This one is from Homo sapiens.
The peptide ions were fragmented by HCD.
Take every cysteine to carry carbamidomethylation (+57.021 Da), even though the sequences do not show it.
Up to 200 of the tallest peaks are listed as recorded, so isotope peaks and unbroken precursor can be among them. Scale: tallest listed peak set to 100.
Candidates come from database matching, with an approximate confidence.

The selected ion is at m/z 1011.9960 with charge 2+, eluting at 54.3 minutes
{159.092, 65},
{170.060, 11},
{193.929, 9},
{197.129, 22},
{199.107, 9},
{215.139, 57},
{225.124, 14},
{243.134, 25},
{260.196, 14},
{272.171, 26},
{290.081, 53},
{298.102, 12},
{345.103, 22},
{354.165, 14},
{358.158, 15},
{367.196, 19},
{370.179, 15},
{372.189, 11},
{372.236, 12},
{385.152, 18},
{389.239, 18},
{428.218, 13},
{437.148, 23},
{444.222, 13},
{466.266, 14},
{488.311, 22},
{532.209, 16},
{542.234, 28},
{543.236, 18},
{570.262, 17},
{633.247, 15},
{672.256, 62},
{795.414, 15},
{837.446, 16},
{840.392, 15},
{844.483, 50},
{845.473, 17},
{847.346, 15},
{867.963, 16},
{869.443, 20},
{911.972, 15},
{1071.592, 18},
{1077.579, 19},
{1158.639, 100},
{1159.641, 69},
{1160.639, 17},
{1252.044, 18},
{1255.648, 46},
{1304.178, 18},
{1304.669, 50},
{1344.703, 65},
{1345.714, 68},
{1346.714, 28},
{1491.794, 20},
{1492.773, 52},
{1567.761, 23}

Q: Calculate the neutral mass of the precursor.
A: By the relation M = (m/z − 1.00728) × 2, M is 2021.977 Da.

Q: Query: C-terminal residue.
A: K, lysine.

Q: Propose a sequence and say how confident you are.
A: EIECFWSNIEQVVEIK, confident

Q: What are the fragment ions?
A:
m/z 260.196: y2
m/z 389.239: y3
m/z 488.311: y4
m/z 844.483: y7
m/z 1071.592: y9
m/z 1158.639: y10
m/z 1344.703: y11
m/z 1491.794: y12
m/z 243.134: b2
m/z 532.209: b4
m/z 225.124: b2-18
m/z 354.165: b3-18
m/z 847.346: b6-18
m/z 215.139: a2
m/z 437.148: internal ECF
m/z 159.092: imm W
m/z 1159.641: y10 iso1
m/z 1160.639: y10 iso2
m/z 1345.714: y11 iso1
m/z 1346.714: y11 iso2

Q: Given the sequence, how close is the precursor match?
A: By calculation the m/z is 1011.9957, which means an error of +0.3 ppm.

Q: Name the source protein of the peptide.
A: E1A-binding protein p400 (EP400, Q96L91), residues 876 to 891.

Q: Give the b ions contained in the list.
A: b2 and b4.

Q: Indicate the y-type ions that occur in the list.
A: y2, y3, y4, y7, y9, y10, y11 and y12.